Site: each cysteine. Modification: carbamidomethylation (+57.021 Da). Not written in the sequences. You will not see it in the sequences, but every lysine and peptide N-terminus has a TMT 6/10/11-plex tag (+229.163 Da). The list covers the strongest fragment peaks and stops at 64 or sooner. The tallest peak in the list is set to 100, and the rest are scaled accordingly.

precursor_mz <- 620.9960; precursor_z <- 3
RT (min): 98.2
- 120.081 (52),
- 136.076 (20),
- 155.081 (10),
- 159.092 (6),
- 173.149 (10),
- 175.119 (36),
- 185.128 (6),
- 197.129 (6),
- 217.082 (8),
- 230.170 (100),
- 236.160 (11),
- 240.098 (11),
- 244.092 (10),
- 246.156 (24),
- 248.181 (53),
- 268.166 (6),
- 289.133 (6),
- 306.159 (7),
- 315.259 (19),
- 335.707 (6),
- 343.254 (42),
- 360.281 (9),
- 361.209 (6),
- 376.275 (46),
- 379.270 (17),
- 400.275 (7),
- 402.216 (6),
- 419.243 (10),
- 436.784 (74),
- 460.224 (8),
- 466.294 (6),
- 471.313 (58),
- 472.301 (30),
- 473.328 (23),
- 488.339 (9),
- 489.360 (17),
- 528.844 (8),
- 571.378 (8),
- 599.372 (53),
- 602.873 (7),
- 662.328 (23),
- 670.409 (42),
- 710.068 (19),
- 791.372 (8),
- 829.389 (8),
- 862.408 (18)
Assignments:
y_1	175.12
y_2	306.16
y_3	419.24
y_5	662.33
y_6	791.37
y_7	862.41
b_1	343.25
b_2	471.31
b_3	599.37
b_4	670.41
y_2-NH3	289.13
y_3-NH3	402.22
a_1	315.26
a_3	571.38
cleaved tag	230.17
ID: LQQALTDAENEIMR (secure)
Calculated monoisotopic mass: 1859.9614 Da; Precursor error: +2.6 ppm; Explained intensity: 45%; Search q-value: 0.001; Protein match: Thyroid hormone receptor interactor 11 (Trip11, B2RY51); Position in protein: 390-403; Protein's organism: Mus musculus; Precursor neutral mass: 1859.966 Da; Order taken from the database: L5-D7, N10-E11

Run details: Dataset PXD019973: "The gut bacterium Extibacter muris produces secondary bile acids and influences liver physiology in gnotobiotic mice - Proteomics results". Sampled organism(s): Mus musculus. Recorded for this sample: material: liver. Digestion was done with trypsin. Spectra were acquired on Q Exactive HF.